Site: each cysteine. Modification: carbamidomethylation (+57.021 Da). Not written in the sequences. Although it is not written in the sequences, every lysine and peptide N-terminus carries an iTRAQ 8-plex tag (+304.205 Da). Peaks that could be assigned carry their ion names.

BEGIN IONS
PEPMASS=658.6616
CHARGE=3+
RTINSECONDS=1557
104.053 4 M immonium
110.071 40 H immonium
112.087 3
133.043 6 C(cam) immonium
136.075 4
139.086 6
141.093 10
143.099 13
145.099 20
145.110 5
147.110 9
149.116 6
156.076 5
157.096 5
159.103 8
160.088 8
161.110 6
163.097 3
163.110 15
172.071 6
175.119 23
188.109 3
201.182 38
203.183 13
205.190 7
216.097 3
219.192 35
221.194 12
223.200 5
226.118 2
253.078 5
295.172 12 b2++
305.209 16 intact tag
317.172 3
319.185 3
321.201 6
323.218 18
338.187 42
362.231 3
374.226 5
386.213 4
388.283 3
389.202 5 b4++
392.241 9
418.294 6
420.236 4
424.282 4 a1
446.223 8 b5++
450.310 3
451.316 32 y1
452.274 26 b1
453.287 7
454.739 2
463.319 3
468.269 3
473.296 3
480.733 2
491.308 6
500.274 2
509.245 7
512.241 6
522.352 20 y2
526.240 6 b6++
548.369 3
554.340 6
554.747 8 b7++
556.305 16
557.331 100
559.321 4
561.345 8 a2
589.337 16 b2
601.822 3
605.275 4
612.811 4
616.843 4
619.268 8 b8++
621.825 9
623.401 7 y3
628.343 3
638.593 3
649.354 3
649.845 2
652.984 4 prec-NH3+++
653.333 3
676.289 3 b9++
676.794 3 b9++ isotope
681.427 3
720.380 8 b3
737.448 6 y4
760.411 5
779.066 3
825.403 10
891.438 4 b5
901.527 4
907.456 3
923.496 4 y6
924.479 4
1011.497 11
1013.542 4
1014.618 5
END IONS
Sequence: FHMGNCGENTAK
Confidence in the match: high
Elemental formula: C69[13C]14H132N24[15N]2O25S2; Mass error: -4.0 ppm; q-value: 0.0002; From protein: acetyl-CoA C-acetyltransferase (C7M84_020534, A0A3R7LQH2); Residues: 175-186

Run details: The specimen is from Penaeus vannamei. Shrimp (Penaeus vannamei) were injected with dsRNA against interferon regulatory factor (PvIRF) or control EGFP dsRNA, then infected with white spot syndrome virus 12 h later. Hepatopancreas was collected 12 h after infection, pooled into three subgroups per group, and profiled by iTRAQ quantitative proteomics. Experimental condition: material: hepatopancreas; treatment: white spot syndrome virus infection; time: 12 h post infection. The digestion used trypsin. Note that the instrument was Q Exactive HF.